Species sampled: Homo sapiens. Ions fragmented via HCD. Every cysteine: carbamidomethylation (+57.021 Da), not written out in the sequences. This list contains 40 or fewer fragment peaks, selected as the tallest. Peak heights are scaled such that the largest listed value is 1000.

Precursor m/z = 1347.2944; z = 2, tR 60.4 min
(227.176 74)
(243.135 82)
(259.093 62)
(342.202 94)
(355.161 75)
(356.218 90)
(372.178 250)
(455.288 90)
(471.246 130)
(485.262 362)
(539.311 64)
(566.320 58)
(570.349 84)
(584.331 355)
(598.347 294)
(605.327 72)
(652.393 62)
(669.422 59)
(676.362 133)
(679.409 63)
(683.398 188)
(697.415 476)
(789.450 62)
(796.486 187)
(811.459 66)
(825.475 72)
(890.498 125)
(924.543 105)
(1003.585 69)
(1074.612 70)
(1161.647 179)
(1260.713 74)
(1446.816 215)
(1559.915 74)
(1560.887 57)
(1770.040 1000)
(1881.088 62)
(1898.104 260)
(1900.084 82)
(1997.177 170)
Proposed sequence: ILEELVVQPLLVSVSALTLATETVR
Assignment confidence: near certain, 99%
Modified residues: none
Chemical formula: C122H213N29O38
Precursor error: +4.3 ppm
Explained intensity: 81%
Bond coverage: 17 of 24
Source protein: T-complex protein 1 subunit delta (CCT4, P50991)
Location: 503-527
Taxon: Homo sapiens
Fragment annotation:
605.327 → y5
676.362 → y6
789.450 → y7
890.498 → y8
1003.585 → y9
1074.612 → y10
1161.647 → y11
1260.713 → y12
1446.816 → y14
1559.915 → y15
1770.040 → y17
1898.104 → y18
1997.177 → y19
227.176 → b2
356.218 → b3
485.262 → b4
598.347 → b5
697.415 → b6
796.486 → b7
924.543 → b8
1881.088 → y18-NH3
679.409 → b6-H2O
570.349 → a5
669.422 → a6
243.135 → internal LE
259.093 → internal EE
342.202 → internal ELV
372.178 → internal LEE
471.246 → internal EELV